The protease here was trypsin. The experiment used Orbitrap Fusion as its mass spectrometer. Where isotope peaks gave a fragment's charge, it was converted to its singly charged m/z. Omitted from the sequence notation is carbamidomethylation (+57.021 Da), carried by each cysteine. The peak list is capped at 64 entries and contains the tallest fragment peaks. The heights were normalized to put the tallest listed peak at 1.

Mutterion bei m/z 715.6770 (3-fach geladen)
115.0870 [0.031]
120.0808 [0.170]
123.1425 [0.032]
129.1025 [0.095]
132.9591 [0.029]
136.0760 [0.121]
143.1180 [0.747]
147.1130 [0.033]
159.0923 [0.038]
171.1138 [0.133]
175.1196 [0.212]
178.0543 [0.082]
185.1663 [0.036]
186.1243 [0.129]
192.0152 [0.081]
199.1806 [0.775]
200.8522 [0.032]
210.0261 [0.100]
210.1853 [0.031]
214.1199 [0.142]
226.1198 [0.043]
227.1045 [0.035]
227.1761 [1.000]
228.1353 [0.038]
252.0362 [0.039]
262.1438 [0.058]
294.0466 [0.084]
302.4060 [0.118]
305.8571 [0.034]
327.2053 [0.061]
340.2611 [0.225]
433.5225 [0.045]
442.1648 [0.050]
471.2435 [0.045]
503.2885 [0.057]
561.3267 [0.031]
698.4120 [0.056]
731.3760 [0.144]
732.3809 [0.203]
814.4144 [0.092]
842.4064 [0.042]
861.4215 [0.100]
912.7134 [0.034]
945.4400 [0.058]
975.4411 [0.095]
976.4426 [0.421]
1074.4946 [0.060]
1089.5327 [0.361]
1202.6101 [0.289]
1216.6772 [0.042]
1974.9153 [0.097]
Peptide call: GIGEGTDVVDKEMYTFLDR
Est. probability: 90%
Close rivals: none close
Modified residues: none
Elemental formula: C93H145N23O33S
Monoisotopic mass: 2144.0096 Da
Precursor error: -0.2 ppm
Explained intensity: 24%
Bond coverage: 5 of 18
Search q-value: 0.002
Measured neutral mass: 2144.009 Da
Stretches of unproven order: G1-I2, E4-K11, E12-M13, Y14-D18
Labelled peaks:
175.1196,y(1)
814.4144,y(6)
1074.4946,y(8)
1974.9153,y(17)
171.1138,b(2)
228.1353,b(3)
143.1180,a(2)
120.0808,imm. F
136.0760,imm. Y